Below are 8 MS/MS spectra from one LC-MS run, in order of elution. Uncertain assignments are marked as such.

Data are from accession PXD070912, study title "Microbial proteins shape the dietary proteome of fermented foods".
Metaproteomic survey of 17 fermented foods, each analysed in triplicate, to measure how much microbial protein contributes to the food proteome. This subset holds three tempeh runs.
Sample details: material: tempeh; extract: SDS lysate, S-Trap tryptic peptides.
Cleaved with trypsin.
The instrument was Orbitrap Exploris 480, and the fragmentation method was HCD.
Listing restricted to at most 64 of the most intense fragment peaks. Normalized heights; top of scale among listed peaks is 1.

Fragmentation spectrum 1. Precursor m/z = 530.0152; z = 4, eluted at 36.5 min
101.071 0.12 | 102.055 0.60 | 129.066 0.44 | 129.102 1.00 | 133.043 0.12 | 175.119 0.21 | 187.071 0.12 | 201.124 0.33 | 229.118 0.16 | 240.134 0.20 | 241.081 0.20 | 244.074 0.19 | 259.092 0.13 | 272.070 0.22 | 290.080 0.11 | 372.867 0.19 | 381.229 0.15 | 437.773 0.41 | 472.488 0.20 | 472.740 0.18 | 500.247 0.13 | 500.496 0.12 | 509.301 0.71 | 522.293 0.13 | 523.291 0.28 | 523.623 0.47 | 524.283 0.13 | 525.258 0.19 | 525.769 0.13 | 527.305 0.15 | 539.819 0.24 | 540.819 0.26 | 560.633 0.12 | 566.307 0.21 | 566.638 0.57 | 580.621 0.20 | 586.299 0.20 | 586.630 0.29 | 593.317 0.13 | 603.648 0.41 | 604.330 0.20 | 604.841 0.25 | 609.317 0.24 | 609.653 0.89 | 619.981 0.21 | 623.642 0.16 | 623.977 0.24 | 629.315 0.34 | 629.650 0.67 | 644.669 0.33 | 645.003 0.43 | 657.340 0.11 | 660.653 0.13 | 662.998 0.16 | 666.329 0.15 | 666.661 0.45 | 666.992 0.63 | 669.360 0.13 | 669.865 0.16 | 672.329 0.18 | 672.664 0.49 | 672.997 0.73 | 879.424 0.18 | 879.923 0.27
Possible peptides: {"EETGEEKQSSLEEISKHR with an M+1 precursor": "uncertain, 60%"}
Precursor neutral mass: 2116.032 Da (M+1 peak)
Annotated peaks:
* 175.119 = y1 +R
* 527.305 = y4 +SKH
* 593.317 = y10++
* 657.340 = y11++ +Q
* 524.283 = y13+++ +EK
* 586.299 = y15+++ +GE
* 619.981 = y16+++ +T
* 662.998 = y17+++ +E
* 259.092 = b2 +EE
* 241.081 = b2-H2O
* 102.055 = a1
* 525.258 = parent-H2O++++
* 101.071 = Imm-Q
* 586.630 = y15+++ M+1

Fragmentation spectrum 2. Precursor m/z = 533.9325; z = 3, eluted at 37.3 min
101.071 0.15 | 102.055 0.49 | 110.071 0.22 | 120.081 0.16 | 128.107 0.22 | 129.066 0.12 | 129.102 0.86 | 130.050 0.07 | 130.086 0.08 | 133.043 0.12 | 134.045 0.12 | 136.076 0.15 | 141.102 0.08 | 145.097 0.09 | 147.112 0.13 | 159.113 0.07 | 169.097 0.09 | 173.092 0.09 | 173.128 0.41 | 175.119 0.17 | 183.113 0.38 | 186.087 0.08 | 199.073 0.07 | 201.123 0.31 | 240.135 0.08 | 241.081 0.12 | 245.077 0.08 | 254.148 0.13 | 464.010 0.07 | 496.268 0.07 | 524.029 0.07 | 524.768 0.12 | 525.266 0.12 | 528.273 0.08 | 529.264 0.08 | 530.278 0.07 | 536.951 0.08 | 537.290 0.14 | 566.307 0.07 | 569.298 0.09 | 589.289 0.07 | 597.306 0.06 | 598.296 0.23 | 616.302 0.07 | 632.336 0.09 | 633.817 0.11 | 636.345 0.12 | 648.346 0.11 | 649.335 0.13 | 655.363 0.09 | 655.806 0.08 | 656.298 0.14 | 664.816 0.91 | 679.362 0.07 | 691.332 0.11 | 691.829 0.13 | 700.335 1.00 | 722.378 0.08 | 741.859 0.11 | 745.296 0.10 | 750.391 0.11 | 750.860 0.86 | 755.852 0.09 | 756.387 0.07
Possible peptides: {"VTAPAMRKPQQEED": "probable, 90%"}
Mods: none
Precursor neutral mass: 1598.776 Da
Annotated peaks:
* 134.045 = y1 +D
* 745.296 = y6
* 664.816 = y11++
* 700.335 = y12++ +A
* 750.860 = y13++ +T
* 201.123 = b2 +VT
* 245.077 = y2-H2O
* 655.806 = y11-H2O++
* 656.298 = y11-NH3++
* 691.332 = y12-H2O++
* 741.859 = y13-H2O++
* 183.113 = b2-H2O
* 254.148 = b3-H2O
* 173.128 = a2
* 141.102 = int AP-CO
* 145.097 = int TA-CO
* 169.097 = int AP
* 173.092 = int TA
* 240.135 = int APA
* 101.071 = Imm-Q
* 102.055 = Imm-E
* 691.829 = y12-H2O++ M+1

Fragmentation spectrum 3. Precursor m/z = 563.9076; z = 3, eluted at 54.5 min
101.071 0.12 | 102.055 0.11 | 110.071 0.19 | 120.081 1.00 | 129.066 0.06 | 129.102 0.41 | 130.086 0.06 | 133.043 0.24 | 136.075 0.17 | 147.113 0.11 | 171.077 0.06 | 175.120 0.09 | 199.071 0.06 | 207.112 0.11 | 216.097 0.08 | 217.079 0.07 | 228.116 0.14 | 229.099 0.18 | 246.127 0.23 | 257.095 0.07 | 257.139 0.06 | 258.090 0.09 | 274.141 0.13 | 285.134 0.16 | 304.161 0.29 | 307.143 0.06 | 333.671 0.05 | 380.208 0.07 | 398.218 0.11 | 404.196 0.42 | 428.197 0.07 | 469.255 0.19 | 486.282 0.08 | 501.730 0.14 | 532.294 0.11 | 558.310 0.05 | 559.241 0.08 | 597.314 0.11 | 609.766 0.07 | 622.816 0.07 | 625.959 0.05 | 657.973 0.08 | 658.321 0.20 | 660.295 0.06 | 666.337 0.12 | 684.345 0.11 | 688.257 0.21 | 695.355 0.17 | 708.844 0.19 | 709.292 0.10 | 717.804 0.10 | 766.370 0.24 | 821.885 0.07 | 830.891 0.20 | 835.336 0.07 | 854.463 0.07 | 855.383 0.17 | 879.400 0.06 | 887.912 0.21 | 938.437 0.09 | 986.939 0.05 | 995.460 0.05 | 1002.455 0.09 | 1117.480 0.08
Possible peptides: {"C[+57.0215]LD[-18.0106]TTDFC[+57.0215]YKPC[+57.0215]K": "uncertain, 55%", "C[+57.0215]LDT[-18.0106]TDFC[+57.0215]YKPC[+57.0215]K": "outside chance, 30%"}
Precursor neutral mass: 1688.701 Da
Annotated peaks (first sequence):
* 147.113 = y1 +K
* 307.143 = y2 +C[+57.0215]
* 404.196 = y3 +P
* 532.294 = y4 +K
* 695.355 = y5 +Y
* 855.383 = y6 +C[+57.0215]
* 428.197 = y6++
* 1002.455 = y7 +F
* 501.730 = y7++
* 1117.480 = y8 +D
* 559.241 = y8++
* 609.766 = y9++ +T
* 660.295 = y10++ +T
* 688.257 = b6
* 835.336 = b7 +F
* 129.102 = y1-H2O
* 130.086 = y1-NH3
* 133.043 = a1
* 246.127 = a2
* 171.077 = int D[-18.0106]T-CO
* 199.071 = int D[-18.0106]T
* 258.090 = int PC[+57.0215]
* 120.081 = Imm-F
* 136.075 = Imm-Y

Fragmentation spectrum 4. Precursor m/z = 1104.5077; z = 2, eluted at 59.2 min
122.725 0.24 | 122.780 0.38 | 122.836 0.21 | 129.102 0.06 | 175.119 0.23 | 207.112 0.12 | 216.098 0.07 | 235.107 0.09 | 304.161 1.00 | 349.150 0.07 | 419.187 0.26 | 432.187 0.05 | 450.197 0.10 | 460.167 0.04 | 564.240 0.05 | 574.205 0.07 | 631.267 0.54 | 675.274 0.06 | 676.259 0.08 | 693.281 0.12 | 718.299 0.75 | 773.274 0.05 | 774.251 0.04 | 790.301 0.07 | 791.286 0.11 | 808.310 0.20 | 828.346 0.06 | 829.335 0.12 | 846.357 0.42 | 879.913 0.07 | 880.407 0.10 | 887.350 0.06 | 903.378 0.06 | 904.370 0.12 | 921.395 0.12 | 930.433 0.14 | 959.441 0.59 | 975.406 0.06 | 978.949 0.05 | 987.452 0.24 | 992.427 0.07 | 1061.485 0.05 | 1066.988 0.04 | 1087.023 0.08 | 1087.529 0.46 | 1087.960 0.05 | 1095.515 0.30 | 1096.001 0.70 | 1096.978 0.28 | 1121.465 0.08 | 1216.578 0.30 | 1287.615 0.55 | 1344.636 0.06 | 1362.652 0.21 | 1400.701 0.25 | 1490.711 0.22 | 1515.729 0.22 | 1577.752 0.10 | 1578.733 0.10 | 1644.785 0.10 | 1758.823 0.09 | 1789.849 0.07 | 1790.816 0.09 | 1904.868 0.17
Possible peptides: {"SFNTNEDIAEKLQSPDDER": "secure, 99%"}
Mods: none
Precursor neutral mass: 2207.001 Da
Annotated peaks:
* 175.119 = y1 +R
* 304.161 = y2 +E
* 419.187 = y3 +D
* 631.267 = y5 +PD
* 718.299 = y6 +S
* 846.357 = y7 +Q
* 959.441 = y8 +L
* 1087.529 = y9 +K
* 1216.578 = y10 +E
* 1287.615 = y11 +A
* 1400.701 = y12 +I
* 1515.729 = y13 +D
* 1758.823 = y15 +NE
* 879.913 = y15++
* 930.433 = y16++ +T
* 987.452 = y17++ +N
* 235.107 = b2 +SF
* 349.150 = b3 +N
* 450.197 = b4 +T
* 564.240 = b5 +N
* 693.281 = b6 +E
* 808.310 = b7 +D
* 921.395 = b8 +I
* 992.427 = b9 +A
* 1121.465 = b10 +E
* 1362.652 = b12 +KL
* 1490.711 = b13 +Q
* 1577.752 = b14 +S
* 828.346 = y7-H2O
* 829.335 = y7-NH3
* 978.949 = y17-NH3++
* 432.187 = b4-H2O
* 675.274 = b6-H2O
* 676.259 = b6-NH3
* 790.301 = b7-H2O
* 791.286 = b7-NH3
* 903.378 = b8-H2O
* 904.370 = b8-NH3
* 975.406 = b9-NH3
* 1344.636 = b12-H2O
* 207.112 = a2
* 1096.001 = parent-NH3++
* 216.098 = int NT
* 460.167 = int TNED
* 880.407 = y15++ M+1

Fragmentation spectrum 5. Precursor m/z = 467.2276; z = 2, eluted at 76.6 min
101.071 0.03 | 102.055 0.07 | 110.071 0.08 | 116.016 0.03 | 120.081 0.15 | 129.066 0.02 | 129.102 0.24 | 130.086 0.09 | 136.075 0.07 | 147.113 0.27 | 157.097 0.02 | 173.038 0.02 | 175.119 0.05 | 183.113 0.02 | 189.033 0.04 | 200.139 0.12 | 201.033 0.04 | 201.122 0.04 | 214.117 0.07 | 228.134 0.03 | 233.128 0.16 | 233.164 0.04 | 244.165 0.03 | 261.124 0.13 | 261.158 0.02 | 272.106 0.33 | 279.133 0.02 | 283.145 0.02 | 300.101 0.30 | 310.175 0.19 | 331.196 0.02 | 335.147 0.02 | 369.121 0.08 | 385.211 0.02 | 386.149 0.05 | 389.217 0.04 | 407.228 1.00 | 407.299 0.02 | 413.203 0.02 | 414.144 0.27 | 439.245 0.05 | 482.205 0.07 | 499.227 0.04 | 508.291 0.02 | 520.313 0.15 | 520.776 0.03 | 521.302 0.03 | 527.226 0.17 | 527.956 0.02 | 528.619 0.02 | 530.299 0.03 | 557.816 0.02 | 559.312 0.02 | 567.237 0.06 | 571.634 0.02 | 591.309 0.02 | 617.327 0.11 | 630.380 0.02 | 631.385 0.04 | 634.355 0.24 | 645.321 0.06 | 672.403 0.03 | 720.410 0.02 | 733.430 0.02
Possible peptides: {"C[+39.9949]GVNIPYK": "favoured, 75%"}
Precursor neutral mass: 932.441 Da
Annotated peaks:
* 147.113 = y1 +K
* 310.175 = y2 +Y
* 407.228 = y3 +P
* 520.313 = y4 +I
* 634.355 = y5 +N
* 733.430 = y6 +V
* 201.033 = b2 +C[+39.9949]G
* 300.101 = b3 +V
* 414.144 = b4 +N
* 527.226 = b5 +I
* 129.102 = y1-H2O
* 130.086 = y1-NH3
* 389.217 = y3-H2O
* 617.327 = y5-NH3
* 116.016 = a1
* 173.038 = a2
* 272.106 = a3
* 386.149 = a4
* 157.097 = int GV
* 200.139 = int NI-CO
* 214.117 = int VN
* 228.134 = int NI
* 233.128 = int PY-CO
* 261.124 = int PY
* 136.075 = Imm-Y

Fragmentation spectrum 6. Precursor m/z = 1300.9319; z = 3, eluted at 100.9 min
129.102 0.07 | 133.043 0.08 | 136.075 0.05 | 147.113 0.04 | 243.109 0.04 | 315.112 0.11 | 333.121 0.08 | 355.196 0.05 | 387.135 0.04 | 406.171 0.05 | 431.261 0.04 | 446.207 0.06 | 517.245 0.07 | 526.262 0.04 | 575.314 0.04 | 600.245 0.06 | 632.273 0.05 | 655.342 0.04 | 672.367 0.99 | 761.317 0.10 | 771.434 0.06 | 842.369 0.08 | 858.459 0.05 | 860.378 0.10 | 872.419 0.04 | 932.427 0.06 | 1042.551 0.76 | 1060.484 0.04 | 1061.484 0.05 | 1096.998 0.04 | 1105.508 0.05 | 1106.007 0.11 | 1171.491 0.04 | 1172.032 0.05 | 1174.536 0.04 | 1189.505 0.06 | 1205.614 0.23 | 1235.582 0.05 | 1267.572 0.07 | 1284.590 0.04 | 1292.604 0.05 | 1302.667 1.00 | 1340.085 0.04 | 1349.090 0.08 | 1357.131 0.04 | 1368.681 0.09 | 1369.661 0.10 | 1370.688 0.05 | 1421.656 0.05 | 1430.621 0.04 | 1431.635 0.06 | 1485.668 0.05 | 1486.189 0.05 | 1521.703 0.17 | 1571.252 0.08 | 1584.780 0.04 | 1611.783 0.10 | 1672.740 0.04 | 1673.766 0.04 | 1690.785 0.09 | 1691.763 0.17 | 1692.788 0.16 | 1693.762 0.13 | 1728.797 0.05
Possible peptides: {"ATC[+57.0215]LADEVAEEIEKMPC[+57.0215]ENVN[+0.9840]QYYPSSVPGSGNLK": "uncertain, 60%", "ATC[+57.0215]LADEVAEEIEKMPC[+57.0215]ENVNQ[+0.9840]YYPSSVPGSGNLK": "outside chance, 20%", "ATC[+57.0215]LADEVAEEIEKMPC[+57.0215]EN[+0.9840]VNQYYPSSVPGSGNLK": "outside chance, 15%"}
Precursor neutral mass: 3899.774 Da
Annotated peaks (first sequence):
* 147.113 = y1 +K
* 431.261 = y4 +GNL
* 575.314 = y6 +GS
* 672.367 = y7 +P
* 771.434 = y8 +V
* 858.459 = y9 +S
* 1042.551 = y11 +PS
* 1205.614 = y12 +Y
* 1368.681 = y13 +Y
* 1611.783 = y15 +N[+0.9840]Q
* 1106.007 = y20++
* 1235.582 = y22++ +KM
* 1485.668 = y26++
* 1692.788 = y30++
* 333.121 = b3 +ATC[+57.0215]
* 446.207 = b4 +L
* 517.245 = b5 +A
* 632.273 = b6 +D
* 761.317 = b7 +E
* 860.378 = b8 +V
* 1189.505 = b11 +AEE
* 1431.635 = b13 +IE
* 1690.785 = b15 +KM
* 129.102 = y1-H2O
* 655.342 = y7-NH3
* 1096.998 = y20-H2O++
* 315.112 = b3-H2O
* 842.369 = b8-H2O
* 1171.491 = b11-H2O
* 1284.590 = b12-H2O
* 1672.740 = b15-H2O
* 1673.766 = b15-NH3
* 1340.085 = b23-NH3++
* 387.135 = int PC[+57.0215]E
* 526.262 = int PGSGNL
* 600.245 = int PC[+57.0215]ENV
* 133.043 = Imm-C(cam)
* 136.075 = Imm-Y

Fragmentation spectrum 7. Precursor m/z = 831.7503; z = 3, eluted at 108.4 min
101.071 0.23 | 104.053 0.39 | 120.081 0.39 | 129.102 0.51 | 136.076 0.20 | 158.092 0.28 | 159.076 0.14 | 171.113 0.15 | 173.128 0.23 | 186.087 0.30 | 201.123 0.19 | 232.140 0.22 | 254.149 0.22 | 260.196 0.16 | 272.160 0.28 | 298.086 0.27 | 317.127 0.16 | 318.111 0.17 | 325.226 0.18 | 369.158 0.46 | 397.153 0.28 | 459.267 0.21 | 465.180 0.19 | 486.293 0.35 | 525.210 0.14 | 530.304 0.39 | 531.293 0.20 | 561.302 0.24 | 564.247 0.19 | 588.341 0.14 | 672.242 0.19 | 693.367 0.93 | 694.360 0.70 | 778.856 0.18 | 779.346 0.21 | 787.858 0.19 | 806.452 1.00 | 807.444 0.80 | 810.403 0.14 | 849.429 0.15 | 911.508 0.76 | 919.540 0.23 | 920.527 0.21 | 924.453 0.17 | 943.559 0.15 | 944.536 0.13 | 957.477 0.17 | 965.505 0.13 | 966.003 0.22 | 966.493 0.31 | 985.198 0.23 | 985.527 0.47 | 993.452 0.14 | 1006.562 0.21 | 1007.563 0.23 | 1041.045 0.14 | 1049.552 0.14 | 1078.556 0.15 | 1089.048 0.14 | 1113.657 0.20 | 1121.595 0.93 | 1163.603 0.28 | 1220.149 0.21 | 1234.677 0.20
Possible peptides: {"NAMFVPHYNLNAN[+0.9840]SIIYALNGR": "favoured, 75%", "N[+0.9840]AMFVPHYNLNANSIIYALNGR": "outside chance, 10%"}
Precursor neutral mass: 2492.229 Da
Annotated peaks (first sequence):
* 232.140 = y2 +GR
* 459.267 = y4 +LN
* 530.304 = y5 +A
* 693.367 = y6 +Y
* 806.452 = y7 +I
* 919.540 = y8 +I
* 1006.562 = y9 +S
* 1121.595 = y10 +N[+0.9840]
* 561.302 = y10++
* 186.087 = b2 +NA
* 317.127 = b3 +M
* 787.858 = b14++
* 957.477 = y17-NH3++
* 778.856 = b14-H2O++
* 779.346 = b14-NH3++
* 158.092 = a2
* 104.053 = Imm-M
* 120.081 = Imm-F
* 136.076 = Imm-Y
* 1007.563 = y9 M+1

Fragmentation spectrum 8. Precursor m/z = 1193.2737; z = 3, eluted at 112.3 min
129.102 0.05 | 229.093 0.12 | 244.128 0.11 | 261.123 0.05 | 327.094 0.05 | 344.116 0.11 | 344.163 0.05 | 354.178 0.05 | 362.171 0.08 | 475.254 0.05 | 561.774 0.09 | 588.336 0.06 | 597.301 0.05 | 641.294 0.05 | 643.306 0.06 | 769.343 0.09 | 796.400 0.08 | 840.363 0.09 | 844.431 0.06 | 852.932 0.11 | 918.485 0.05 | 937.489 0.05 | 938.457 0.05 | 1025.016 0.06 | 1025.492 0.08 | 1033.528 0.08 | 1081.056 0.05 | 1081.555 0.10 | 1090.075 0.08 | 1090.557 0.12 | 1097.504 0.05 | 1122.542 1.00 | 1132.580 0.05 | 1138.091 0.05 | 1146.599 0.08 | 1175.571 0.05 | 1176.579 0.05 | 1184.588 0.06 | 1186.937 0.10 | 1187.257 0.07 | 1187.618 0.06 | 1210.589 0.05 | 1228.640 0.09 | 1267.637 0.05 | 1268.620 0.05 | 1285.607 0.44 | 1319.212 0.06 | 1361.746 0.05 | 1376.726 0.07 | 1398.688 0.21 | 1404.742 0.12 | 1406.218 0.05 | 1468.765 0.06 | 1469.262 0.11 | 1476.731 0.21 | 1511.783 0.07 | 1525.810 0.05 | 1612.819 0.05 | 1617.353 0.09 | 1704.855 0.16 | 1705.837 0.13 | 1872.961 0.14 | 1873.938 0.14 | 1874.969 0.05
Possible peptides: {"NNDPSLQGNRLGPVQ[+0.9840]LPYTLLYPSSEEGLTFR with an M+1 precursor": "uncertain, 45%", "NNDPSLQ[+0.9840]GNRLGPVQLPYTLLYPSSEEGLTFR with an M+1 precursor": "uncertain, 45%"}
Precursor neutral mass: 3576.799 Da (M+1 peak)
Annotated peaks (first sequence):
* 938.457 = y8
* 1025.492 = y9 +S
* 1122.542 = y10 +P
* 561.774 = y10++
* 1285.607 = y11 +Y
* 643.306 = y11++
* 1398.688 = y12 +L
* 1511.783 = y13 +L
* 1612.819 = y14 +T
* 1872.961 = y16 +PY
* 1184.588 = y21++
* 1319.212 = y23++ +RL
* 1404.742 = y25++ +GN
* 1468.765 = y26++ +Q
* 1617.353 = y29++ +PSL
* 229.093 = b2 +NN
* 344.116 = b3 +D
* 641.294 = b6 +PSL
* 769.343 = b7 +Q
* 796.400 = b15++
* 1704.855 = b16 +L
* 852.932 = b16++
* 1033.528 = b19++ +PYT
* 1090.075 = b20++ +L
* 1146.599 = b21++ +L
* 327.094 = b3-NH3
* 844.431 = b16-NH3++
* 1025.016 = b19-NH3++
* 1081.056 = b20-H2O++
* 1081.555 = b20-NH3++
* 1138.091 = b21-NH3++
* 1267.637 = b23-H2O++
* 1186.937 = parent-H2O+++
* 1187.257 = parent-NH3+++
* 261.123 = int PY
* 344.163 = int PYT-H2O
* 362.171 = int PYT
* 475.254 = int LPYT
* 588.336 = int PYTLL
* 597.301 = int PSLQGN
* 1469.262 = y26++ M+1